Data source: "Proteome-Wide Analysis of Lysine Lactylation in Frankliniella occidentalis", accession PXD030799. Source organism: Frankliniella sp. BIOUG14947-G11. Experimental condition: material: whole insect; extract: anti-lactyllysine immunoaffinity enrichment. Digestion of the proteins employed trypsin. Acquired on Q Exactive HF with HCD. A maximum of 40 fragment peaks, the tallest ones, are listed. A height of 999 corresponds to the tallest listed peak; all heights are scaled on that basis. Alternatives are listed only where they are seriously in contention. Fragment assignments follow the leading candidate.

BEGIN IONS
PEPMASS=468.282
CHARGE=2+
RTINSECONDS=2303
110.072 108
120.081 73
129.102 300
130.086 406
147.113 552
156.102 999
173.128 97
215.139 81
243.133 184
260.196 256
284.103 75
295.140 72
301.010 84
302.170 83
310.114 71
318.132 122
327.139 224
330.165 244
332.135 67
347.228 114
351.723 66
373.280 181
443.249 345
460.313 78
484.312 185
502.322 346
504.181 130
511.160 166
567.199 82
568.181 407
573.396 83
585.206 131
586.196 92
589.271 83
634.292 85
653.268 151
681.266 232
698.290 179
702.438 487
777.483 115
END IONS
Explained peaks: 147.113 [y1], 347.228 [y2], 460.313 [y3], 573.396 [y4], 777.483 [y6], 129.102 [y1-H2O], 130.086 [y1-NH3], 120.081 [imm F]
Best hit: ASGFLLK[+72.0211]K
Assignment confidence: fairly high, 90%
Elemental formula: C44H74N10O12 | Calculated monoisotopic mass: 934.5488 Da | Explained intensity: 22% | From protein: Phosphoglycerate kinase (LOC113211422, A0A6J1T4L8) | Residues: 183-190 | Precursor neutral mass: 934.549 Da | Stretches of unproven order: A1-S2, G3-F4